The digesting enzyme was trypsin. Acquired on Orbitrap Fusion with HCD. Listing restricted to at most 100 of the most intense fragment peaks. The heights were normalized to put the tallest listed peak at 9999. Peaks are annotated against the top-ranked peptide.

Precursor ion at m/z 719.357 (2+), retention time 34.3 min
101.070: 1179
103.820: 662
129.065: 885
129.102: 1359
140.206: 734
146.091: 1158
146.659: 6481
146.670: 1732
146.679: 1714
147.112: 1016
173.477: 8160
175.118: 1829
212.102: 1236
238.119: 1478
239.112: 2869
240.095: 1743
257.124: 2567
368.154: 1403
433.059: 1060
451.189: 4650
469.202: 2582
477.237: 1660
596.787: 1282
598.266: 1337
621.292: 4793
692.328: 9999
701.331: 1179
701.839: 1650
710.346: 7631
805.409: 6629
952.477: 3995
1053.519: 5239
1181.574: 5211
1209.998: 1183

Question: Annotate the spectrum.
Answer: 101.070 -> a1; 129.065 -> int(AG); 175.118 -> y1; 239.112 -> b2-H2O; 240.095 -> b2-NH3; 257.124 -> b2; 368.154 -> b3-NH3; 469.202 -> b4-NH3; 477.237 -> y4; 621.292 -> y6; 692.328 -> y7; 710.346 -> precursor-H2O++; 805.409 -> y8; 952.477 -> y9; 1053.519 -> y10; 1181.574 -> y11

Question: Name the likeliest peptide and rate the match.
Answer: QQQTFIAGSSTNR
Conf.: 99%

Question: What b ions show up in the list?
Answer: b2.

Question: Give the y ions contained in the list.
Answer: y1, y4, y6, y7, y8, y9, y10 and y11.

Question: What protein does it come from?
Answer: Arrestin domain-containing 3-like protein (ROHU_024398, A0A498MJG9), residues 127 to 139; number of other genes with the same peptide: 1.

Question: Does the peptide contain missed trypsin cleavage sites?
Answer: It has none.